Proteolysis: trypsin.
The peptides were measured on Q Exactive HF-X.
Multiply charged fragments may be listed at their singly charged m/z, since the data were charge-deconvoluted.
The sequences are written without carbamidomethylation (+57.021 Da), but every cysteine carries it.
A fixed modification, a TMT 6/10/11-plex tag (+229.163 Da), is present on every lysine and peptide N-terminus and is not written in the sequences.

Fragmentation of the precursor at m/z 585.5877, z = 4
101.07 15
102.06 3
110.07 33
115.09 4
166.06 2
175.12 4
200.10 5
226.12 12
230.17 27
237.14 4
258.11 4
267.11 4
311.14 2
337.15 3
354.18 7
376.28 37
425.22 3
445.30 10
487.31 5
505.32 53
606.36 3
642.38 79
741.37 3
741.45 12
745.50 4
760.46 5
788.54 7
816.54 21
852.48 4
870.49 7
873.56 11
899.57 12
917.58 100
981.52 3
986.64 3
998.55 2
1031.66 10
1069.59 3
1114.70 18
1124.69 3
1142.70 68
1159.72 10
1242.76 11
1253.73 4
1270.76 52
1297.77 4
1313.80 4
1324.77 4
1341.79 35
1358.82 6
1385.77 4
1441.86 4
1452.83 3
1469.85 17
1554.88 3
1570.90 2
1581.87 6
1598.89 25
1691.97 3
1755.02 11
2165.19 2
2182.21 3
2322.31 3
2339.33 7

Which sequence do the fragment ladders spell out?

The 4+ precursor at m/z 585.5877 corresponds to a neutral mass of 2338.322 Da.

y series read C-terminus first; origin at water plus a proton (19.018):
y1 376.28: +357.26 = K(+229.16)
y2 505.32: +129.04 = E
y3 642.38: +137.06 = H
y4 741.45: +99.07 = V
y5 870.49: +129.04 = E
y6 998.55: +128.06 = Q
y7 1069.59: +71.04 = A
Whole peptide (MH+) minus the last y ion: 1269.74 = a gap that this step does not resolve

The b-ion series, read from the N-terminus, with a start of 1.007 (one proton):
b 745.50: +744.49 = a gap that this step does not resolve
b 816.54: +71.04 = A
b 917.58: +101.04 = T
b 1142.70: +225.12 = a gap (could be P + Q, in either order)
b 1270.76: +128.06 = Q
b 1341.79: +71.03 = A
b 1469.85: +128.06 = Q
b 1598.89: +129.04 = E

These singly charged ions give only part of the sequence: (744.49 Da)AT(225.12 Da)QAQEVHEK.

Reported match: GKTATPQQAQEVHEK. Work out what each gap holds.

744.49 = [TMT6plex]-GK[TMT6plex]T (calculated 744.490)
225.12 = PQ (calculated 225.111)
The peptide's calculated mass is 2338.321 Da.

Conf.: 0.99
Ions assigned: 917.58 [b5+]; 642.38 [y3+]; 1142.70 [b7+]; 505.32 [y2+]; 1270.76 [b8+]; 376.28 [y1+]; 1341.79 [b9+]; 110.07 [immonium H]; 230.17 [tag ion]; 1598.89 [b11+]; 816.54 [b4+]; 1114.70 [a7+]; 1469.85 [b10+]; 101.07 [immonium Q]; 899.57 [b5-H2O+]; 741.45 [y4+]; 226.12 [int. PQ]; 1242.76 [a8+]; 2339.33 [prec+]; 870.49 [y5+]; 788.54 [a4+]; 354.18 [int. PQQ]; 1581.87 [b11-NH3+]; 200.10 [int. QA]; 487.31 [y2-H2O+]; 1253.73 [b8-NH3+]; 267.11 [int. HE]; 745.50 [b3+]; 258.11 [int. QE]; 852.48 [y5-H2O+]; 1441.86 [a10+]; 1313.80 [a9+]; 237.14 [int. VH]; 1324.77 [b9-NH3+]; 1452.83 [b10-NH3+]; 1069.59 [y7+]; 102.06 [immonium E]; 1124.69 [b7-H2O+]; 425.22 [int. PQQA]; 981.52 [y6-NH3+]; 998.55 [y6+]; 1570.90 [a11+]